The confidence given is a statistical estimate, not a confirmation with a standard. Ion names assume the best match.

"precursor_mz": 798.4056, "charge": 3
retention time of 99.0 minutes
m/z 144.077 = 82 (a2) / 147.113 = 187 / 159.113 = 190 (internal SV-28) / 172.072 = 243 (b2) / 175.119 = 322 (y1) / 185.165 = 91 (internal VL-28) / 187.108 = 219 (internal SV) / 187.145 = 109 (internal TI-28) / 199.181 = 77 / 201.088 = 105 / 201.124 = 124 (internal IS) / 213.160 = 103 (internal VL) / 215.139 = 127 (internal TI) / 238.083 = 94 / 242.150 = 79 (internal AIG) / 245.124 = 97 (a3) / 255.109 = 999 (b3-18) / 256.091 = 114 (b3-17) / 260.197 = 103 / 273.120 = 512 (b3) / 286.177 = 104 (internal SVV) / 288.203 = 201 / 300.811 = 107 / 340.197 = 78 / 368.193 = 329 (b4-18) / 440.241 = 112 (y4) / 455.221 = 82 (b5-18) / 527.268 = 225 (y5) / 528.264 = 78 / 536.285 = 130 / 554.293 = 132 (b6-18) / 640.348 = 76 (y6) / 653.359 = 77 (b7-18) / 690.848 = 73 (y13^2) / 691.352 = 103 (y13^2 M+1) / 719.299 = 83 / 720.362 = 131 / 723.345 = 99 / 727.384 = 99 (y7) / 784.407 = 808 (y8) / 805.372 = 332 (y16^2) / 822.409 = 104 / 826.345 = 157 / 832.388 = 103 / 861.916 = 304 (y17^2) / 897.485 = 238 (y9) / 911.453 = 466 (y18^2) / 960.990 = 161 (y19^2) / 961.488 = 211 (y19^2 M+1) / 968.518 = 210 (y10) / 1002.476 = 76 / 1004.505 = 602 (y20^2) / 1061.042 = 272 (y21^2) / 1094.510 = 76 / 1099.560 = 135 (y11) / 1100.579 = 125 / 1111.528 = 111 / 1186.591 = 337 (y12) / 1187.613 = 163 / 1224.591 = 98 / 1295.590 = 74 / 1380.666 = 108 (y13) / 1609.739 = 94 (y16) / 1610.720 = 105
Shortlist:
1. NGTISVVLGGDH[Carbamidomethyl]SMAIGSISGHAR - 90%
Mods: carbamidomethylation on H12
Elemental formula: C99H165N33O34S
Error: +1.3 ppm
Measured neutral mass: 2392.195 Da
Order not shown by the fragments: N1-G2, G9-D11, G21-A23

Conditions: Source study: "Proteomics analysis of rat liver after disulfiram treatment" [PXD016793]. This sample is of Rattus norvegicus origin. Sample details: strain: Sprague-Dawley; material: liver; treatment: none (standard diet alone); dose: 0 mg/kg body weight; medium: standard diet; time: 12 weeks. Enzyme used for proteolysis: trypsin. The peptide ions were fragmented by HCD; the mass spectrometer was Q Exactive.